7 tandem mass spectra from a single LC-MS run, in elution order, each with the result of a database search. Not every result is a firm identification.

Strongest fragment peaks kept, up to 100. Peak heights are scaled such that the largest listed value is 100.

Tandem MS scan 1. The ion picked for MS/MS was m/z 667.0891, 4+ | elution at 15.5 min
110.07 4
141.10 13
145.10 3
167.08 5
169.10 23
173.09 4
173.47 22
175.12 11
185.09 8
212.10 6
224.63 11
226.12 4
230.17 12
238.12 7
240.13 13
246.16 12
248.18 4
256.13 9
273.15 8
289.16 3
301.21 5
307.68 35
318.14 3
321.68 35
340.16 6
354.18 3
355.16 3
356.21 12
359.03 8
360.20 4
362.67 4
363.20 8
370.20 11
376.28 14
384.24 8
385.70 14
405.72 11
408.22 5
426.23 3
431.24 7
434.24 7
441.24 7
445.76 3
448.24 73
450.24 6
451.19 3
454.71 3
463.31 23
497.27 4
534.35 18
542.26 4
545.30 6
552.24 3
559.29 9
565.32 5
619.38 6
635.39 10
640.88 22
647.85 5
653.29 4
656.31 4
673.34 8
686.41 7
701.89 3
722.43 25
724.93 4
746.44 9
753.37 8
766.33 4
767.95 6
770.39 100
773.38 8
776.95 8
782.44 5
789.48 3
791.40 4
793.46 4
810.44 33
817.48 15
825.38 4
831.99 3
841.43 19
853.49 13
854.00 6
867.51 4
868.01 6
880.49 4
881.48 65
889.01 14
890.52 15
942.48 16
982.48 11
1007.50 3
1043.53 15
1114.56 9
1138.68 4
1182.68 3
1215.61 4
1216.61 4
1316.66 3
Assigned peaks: none made
Top hit: no peptide assigned

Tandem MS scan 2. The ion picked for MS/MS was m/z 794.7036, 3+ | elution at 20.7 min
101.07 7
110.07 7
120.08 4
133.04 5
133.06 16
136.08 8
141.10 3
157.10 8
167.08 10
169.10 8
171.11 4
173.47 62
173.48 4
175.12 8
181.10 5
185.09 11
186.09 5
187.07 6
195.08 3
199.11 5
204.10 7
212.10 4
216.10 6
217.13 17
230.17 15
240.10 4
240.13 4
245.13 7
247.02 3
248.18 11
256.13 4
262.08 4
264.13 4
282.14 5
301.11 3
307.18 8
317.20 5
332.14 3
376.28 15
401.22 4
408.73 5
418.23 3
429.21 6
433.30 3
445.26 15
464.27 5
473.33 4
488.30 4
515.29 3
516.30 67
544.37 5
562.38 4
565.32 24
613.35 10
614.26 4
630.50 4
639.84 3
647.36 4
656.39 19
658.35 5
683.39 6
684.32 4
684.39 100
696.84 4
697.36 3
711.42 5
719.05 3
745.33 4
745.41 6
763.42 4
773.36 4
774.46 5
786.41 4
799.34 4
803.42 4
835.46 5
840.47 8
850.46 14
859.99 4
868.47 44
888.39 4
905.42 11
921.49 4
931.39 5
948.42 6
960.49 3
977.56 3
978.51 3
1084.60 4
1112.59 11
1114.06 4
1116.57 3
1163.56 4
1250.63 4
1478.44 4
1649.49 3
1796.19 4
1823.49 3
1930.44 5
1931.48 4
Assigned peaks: none made
Top hit: no peptide assigned

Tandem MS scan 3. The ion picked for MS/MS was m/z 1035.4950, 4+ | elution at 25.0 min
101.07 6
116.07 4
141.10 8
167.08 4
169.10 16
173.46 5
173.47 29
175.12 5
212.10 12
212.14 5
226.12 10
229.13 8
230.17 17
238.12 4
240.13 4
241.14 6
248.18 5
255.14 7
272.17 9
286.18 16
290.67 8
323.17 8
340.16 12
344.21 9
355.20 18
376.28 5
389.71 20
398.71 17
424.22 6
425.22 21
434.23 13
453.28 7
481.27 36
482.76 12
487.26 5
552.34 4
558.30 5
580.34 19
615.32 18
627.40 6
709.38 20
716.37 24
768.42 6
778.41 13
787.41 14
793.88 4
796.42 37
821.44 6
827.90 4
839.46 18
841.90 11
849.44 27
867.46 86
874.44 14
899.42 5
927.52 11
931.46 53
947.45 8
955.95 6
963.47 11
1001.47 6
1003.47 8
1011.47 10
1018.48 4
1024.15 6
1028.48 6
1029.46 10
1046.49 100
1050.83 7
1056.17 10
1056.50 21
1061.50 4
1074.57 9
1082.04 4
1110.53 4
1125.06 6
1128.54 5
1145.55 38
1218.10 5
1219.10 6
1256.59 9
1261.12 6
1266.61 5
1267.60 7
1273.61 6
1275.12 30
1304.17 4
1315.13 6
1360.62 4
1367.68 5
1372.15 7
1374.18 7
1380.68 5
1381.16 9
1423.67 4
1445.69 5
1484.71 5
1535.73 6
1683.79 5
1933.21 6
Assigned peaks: none made
Top hit: unknown

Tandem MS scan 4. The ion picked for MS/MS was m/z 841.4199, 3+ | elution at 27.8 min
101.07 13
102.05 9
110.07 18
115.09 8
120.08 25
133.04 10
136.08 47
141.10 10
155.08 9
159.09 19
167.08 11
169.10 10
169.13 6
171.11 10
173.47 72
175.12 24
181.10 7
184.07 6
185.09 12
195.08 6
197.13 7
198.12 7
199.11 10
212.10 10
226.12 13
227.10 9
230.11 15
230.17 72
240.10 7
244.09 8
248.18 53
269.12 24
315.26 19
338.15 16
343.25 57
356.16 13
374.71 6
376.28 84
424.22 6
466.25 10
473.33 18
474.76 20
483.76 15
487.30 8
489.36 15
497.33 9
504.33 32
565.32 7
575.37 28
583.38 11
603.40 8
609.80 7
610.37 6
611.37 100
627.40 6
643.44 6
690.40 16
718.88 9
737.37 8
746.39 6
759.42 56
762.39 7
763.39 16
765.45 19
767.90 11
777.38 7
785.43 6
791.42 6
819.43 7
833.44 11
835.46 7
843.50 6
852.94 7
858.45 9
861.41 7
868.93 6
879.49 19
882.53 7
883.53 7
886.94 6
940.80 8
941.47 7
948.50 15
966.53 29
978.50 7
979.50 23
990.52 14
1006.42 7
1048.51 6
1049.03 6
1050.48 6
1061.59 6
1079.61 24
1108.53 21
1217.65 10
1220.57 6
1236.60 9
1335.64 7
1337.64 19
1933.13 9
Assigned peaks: none made
Top hit: no peptide assigned

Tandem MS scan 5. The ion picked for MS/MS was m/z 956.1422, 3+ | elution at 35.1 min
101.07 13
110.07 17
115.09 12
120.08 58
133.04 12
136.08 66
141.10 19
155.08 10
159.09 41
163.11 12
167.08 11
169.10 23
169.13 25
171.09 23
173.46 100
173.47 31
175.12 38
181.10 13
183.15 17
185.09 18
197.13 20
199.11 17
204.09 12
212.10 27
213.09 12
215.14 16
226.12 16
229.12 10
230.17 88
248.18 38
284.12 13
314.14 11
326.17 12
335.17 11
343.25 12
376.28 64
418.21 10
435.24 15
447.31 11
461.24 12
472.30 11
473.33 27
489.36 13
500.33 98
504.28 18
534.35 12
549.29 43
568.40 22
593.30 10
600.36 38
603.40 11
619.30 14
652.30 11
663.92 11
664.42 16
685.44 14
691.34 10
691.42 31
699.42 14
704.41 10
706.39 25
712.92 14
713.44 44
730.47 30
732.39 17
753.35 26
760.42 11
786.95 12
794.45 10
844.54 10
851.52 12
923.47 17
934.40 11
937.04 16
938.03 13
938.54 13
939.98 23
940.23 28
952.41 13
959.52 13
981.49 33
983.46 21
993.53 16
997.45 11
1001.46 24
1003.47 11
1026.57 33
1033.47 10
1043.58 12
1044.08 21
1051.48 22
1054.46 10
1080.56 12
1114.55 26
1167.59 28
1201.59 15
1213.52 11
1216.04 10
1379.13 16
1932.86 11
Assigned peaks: none made
Top hit: unidentified

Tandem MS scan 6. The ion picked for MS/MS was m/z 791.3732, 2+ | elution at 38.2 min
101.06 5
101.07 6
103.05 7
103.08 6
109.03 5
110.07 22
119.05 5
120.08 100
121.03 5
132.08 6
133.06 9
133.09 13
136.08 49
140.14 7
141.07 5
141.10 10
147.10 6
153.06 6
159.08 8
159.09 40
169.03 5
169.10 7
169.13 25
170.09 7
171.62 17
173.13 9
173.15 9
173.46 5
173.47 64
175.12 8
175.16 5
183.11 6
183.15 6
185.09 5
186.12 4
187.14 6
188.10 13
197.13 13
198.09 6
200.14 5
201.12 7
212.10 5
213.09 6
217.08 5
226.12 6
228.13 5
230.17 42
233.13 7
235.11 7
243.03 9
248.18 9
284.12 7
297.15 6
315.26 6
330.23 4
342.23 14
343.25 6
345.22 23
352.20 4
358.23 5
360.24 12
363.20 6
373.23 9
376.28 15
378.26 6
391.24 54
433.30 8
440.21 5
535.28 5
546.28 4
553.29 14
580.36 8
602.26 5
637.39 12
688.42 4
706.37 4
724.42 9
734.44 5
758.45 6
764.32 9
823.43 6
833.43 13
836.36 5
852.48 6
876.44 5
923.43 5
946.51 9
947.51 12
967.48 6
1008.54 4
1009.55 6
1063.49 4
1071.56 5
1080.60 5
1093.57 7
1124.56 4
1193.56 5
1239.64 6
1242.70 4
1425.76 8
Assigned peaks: none made
Top hit: none found

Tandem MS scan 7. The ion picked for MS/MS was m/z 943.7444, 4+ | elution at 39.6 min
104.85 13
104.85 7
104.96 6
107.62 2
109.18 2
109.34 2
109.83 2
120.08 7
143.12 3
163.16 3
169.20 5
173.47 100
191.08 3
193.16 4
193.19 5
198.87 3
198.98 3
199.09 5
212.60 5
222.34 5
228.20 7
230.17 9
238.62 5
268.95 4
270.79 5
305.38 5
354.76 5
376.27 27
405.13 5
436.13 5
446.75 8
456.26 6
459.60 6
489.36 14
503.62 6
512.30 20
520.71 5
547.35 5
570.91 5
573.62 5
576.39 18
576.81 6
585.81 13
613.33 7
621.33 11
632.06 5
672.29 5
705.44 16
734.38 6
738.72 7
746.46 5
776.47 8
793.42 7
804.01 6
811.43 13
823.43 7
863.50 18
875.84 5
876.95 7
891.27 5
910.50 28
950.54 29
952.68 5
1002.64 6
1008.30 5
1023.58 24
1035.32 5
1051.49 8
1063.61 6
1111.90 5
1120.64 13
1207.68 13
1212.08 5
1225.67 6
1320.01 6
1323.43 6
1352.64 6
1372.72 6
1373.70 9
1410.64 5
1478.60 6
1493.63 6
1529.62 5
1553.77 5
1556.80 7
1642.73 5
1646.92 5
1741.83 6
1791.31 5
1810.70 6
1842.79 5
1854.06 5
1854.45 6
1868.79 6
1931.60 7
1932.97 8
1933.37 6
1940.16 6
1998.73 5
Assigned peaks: none made
Top hit: unidentified

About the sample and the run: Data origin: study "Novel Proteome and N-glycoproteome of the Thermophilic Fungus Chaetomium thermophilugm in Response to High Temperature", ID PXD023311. Sample from Thermochaetoides thermophila. The sample: strain: CGMCC 3.17990; material: mycelium; medium: CCM medium; time: 3 days growth; temperature: 30, 50 and 55 °C mixed in one TMT set; fraction: 3. Digestion was done with trypsin. Instrument and fragmentation method: Q Exactive Plus, HCD.